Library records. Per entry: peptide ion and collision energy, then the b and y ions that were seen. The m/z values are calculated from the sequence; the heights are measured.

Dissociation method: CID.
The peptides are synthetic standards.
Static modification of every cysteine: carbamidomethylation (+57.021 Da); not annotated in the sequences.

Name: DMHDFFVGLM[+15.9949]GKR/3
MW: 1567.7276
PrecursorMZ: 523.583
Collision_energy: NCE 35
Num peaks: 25
175.119 7 y1
247.075 3 b2
254.139 5 y4^2
310.681 5 y5^2
339.192 19 y6^2
360.235 19 y3
384.134 14 b3
388.726 9 y7^2
397.152 2 b6^2
462.260 9 y8^2
475.197 5 b8^2
499.161 16 b4
507.271 29 y4
535.794 10 y9^2
593.308 38 y10^2
620.355 9 y5
646.229 9 b5
661.837 100 y11^2
677.376 40 y6
697.815 3 b12^2
776.445 9 y7
793.297 28 b6
892.366 9 b7
949.387 14 b8
1062.471 3 b9

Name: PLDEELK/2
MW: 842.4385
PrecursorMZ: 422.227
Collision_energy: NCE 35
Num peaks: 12
147.113 8 y1
211.144 18 b2
260.197 59 y2
326.171 20 b3
373.700 6 y6^2
389.239 6 y3
455.214 6 b4
518.282 12 y4
584.256 41 b5
633.309 100 y5
697.340 7 b6
746.393 35 y6

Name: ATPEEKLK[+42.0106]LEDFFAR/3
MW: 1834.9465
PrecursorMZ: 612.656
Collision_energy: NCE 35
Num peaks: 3
526.803 5 b9^2
784.362 10 y6
832.438 100 y13^2

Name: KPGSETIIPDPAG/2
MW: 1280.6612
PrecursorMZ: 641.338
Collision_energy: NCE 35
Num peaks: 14
244.129 22 y3
359.156 2 y4
413.737 3 b8^2
456.209 67 y5
499.251 2 b5
519.777 2 b10^2
568.303 8 b11^2
569.293 24 y6
600.299 2 b6
603.822 24 b12^2
713.383 24 b7
826.467 100 b8
923.520 2 b9
1038.547 32 b10

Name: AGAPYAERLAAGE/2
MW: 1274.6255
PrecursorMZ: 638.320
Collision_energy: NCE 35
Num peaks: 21
205.082 3 y2
276.119 5 y3
347.156 2 y4
460.240 4 y5
465.246 3 b9^2
500.764 9 b10^2
531.256 4 b6
536.283 21 b11^2
538.772 100 y10^2
564.793 11 b12^2
574.291 10 y11^2
616.341 5 y6
660.299 1 b7
745.384 6 y7
816.400 10 b8
929.484 7 b9
979.484 3 y9
1000.521 21 b10
1071.558 8 b11
1076.537 5 y10
1128.580 1 b12

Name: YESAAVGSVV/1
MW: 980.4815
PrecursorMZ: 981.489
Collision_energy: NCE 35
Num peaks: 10
460.277 4 y5
522.219 3 b5
531.314 6 y6
602.351 4 y7
621.288 17 b6
678.309 7 b7
689.383 3 y8
765.341 27 b8
818.425 6 y9
864.410 100 b9

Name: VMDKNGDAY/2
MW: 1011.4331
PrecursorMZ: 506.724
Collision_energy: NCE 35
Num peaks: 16
182.081 22 y1
231.116 18 b2
253.118 8 y2
346.143 4 b3
416.187 11 b8^2
425.167 4 y4
457.190 9 y8^2
474.238 3 b4
539.210 3 y5
588.281 2 b5
645.302 1 b6
667.305 7 y6
760.329 12 b7
782.332 100 y7
831.367 30 b8
913.372 11 y8

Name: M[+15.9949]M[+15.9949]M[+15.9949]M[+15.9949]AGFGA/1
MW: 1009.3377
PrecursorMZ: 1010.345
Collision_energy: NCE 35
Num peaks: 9
442.113 4 b3
569.239 3 y6
589.149 12 b4
660.186 25 b5
716.274 16 y7
717.207 19 b6
863.310 2 y8
864.276 100 b7
921.297 35 b8

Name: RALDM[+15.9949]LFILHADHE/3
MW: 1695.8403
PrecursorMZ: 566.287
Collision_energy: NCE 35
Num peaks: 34
200.577 1 y3^2
228.146 2 b2
285.119 2 y2
302.150 2 b5^2
304.625 5 y5^2
341.230 2 b3
358.692 3 b6^2
361.167 5 y6^2
400.146 2 y3
417.709 9 y7^2
432.226 9 b7^2
456.257 9 b4
471.183 7 y4
488.768 7 b8^2
491.243 88 y8^2
545.310 100 b9^2
547.785 65 y9^2
603.292 7 b5
608.242 16 y5
613.839 8 b10^2
621.303 5 y10^2
649.358 5 b11^2
678.816 3 y11^2
706.871 24 b12^2
716.376 15 b6
721.326 18 y6
735.358 34 y12^2
770.877 2 y13^2
775.401 20 b13^2
834.410 9 y7
863.444 11 b7
976.528 6 b8
981.479 3 y8
1089.613 2 b9

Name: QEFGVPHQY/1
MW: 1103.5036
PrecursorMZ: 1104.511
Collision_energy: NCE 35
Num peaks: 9
310.140 1 y2
447.199 4 y3
544.251 100 y4
561.267 1 b5
643.320 2 y5
700.341 6 y6
795.378 9 b7
847.410 18 y7
923.437 18 b8

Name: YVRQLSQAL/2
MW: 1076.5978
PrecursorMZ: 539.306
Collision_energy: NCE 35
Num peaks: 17
203.139 12 y2
263.139 5 b2
331.198 4 y3
374.211 1 b6^2
408.240 2 y7^2
418.230 17 y4
419.240 9 b3
438.240 13 b7^2
473.759 100 b8^2
531.314 22 y5
547.299 2 b4
659.372 4 y6
660.383 34 b5
747.415 13 b6
815.473 18 y7
875.473 29 b7
946.510 7 b8

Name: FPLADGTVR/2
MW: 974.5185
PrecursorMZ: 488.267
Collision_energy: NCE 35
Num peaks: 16
175.119 3 y1
245.128 15 b2
274.187 1 y2
309.664 2 y6^2
358.213 9 b3
366.206 4 y7^2
375.235 2 y3
414.732 100 y8^2
429.250 8 b4
432.257 15 y4
544.277 10 b5
547.283 27 y5
601.298 2 b6
618.321 95 y6
731.405 45 y7
828.457 4 y8

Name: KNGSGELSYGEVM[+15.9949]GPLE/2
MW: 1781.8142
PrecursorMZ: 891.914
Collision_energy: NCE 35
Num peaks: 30
358.197 19 y3
387.199 15 b4
415.219 57 y4
444.220 3 b5
561.757 2 b11^2
562.254 52 y5
573.263 17 b6
661.323 36 y6
684.809 4 b13^2
686.347 63 b7
713.319 4 b14^2
761.846 15 b15^2
773.379 49 b8
790.365 7 y7
818.388 60 b16^2
847.387 70 y8
936.442 79 b9
993.464 14 b10
1010.450 53 y9
1097.482 70 y10
1122.506 50 b11
1210.566 22 y11
1221.575 100 b12
1339.609 2 y12
1368.610 90 b13
1396.630 6 y13
1425.631 35 b14
1483.662 3 y14
1522.684 1 b15
1540.684 8 y15